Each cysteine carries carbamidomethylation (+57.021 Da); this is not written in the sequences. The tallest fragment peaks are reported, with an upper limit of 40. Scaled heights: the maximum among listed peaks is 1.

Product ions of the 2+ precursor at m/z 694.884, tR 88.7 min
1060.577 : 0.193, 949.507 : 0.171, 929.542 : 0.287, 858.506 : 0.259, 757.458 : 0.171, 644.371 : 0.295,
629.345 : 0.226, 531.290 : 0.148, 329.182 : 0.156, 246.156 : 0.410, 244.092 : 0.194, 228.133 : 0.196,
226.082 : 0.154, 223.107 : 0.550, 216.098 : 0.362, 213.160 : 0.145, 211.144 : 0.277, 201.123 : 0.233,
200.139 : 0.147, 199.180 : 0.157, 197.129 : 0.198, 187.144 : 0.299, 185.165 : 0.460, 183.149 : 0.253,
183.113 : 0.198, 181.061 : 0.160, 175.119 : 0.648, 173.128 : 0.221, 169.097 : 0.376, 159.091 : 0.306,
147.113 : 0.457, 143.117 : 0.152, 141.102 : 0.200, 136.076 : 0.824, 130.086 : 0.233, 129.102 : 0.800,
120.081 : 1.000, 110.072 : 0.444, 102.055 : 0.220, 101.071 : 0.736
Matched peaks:
101.071 → immonium Q
175.119 → y1
644.371 → y5
929.542 → y8
858.506 → y7
201.123 → b2
173.128 → a2
102.055 → immonium E
183.113 → b2-H2O
1060.577 → y9
757.458 → y6
329.182 → b3
531.290 → y4
Hits:
1. LSQMATILNLER (prob. 99%)
Explained intensity: 29% | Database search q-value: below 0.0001 | From protein: Conserved oligomeric Golgi complex subunit 4 (COG4, Q9H9E3) | Organism: Homo sapiens

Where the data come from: The sample comes from Homo sapiens. Sample conditions: strain: MO3.13 oligodendroglial cell line; material: cells; treatment: untreated control; medium: DMEM high glucose with 10% FBS. Proteolysis was carried out with trypsin. Mass spectrometer: Q Exactive. Fragmentation method: HCD.